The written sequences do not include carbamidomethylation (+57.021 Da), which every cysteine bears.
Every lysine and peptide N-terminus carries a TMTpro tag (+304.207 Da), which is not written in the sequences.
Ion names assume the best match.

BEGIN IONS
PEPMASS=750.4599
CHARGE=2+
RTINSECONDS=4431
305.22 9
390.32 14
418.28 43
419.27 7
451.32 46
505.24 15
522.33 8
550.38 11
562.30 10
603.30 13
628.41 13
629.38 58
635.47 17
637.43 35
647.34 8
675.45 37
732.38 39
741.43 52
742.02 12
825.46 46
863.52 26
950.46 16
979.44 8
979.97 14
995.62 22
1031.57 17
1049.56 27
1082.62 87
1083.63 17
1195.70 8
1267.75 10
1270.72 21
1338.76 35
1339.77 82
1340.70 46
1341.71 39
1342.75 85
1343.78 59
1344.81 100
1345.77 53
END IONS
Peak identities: {"a1": 390.32, "b1": 418.28, "b1 13C": 419.27, "y1": 451.32, "b2": 505.24, "y2": 550.38, "b3": 562.30, "y3": 637.43, "a4": 647.34, "b4": 675.45, "b5": 732.38, "parent-H2O++": 741.43, "y5": 825.46, "b6": 863.52, "b7": 950.46, "y7": 995.62, "b8-H2O": 1031.57, "b8": 1049.56, "y8": 1082.62, "y8 13C": 1083.63}
Rank 1: LSGLGMSVK
Posterior probability: 0.99
Not ruled out: n/a
PTMs: only the fixed ones
Precursor mass error: +0.9 ppm
Intensity explained: 45%
Backbone bonds with an ion: 8 of 8
Protein: Cholesterol esterase (KY5_5546, A0A291QGF0)
Protein positions: 191-199
Precursor neutral mass: 1498.905 Da
Residues the ladder does not order: none

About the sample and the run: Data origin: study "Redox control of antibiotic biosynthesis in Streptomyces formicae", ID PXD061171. Species sampled: Streptomyces formicae. Experimental condition: material: whole-cell biomass; medium: SFM agar; time: 5 days growth. enzyme=trypsin. Data were collected with CID fragmentation on Orbitrap Eclipse. Fragment masses are of low resolution, good to about 0.5 m/z.